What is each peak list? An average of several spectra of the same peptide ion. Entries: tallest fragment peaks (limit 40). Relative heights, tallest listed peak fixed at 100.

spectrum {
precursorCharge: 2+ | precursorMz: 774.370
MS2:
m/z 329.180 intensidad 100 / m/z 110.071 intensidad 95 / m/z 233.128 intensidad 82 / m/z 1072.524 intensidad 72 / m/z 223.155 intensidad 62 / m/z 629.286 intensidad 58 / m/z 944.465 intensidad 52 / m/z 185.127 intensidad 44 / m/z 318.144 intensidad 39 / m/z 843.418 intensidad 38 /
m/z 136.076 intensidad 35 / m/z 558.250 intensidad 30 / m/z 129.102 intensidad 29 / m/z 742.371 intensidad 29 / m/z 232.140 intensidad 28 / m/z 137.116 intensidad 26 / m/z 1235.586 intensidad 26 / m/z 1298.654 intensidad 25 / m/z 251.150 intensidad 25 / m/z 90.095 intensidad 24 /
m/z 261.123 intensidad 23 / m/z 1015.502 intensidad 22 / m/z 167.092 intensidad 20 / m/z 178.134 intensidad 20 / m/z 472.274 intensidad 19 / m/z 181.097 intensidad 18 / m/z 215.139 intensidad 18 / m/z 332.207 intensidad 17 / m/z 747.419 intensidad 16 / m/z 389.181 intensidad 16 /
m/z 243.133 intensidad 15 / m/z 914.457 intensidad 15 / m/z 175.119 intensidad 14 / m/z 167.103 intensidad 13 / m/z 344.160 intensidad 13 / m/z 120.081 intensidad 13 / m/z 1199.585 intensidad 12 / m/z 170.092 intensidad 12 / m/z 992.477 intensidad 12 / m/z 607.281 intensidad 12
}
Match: GGTPYGATTIAGGDGSR(+10), probability 0.99
PTMs: a heavy SILAC label on R17
Chemical formula: C57[13C]6H100N16[15N]4O25
Calculated mass: 1546.7251 Da
Explained intensity: 55%
Protein's organism: Escherichia coli
Fragment matches:
185.127	y1
329.180	y3
558.250	y6
629.286	y7
742.371	y8
843.418	y9
944.465	y10
1015.502	y11
1072.524	y12
1235.586	y13
215.139	internal TI
233.128	internal PY-CO
261.123	internal PY
318.144	internal PYG
389.181	internal PYGA
136.076	Y immonium

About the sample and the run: The material is from Escherichia coli. The data were collected using HCD fragmentation.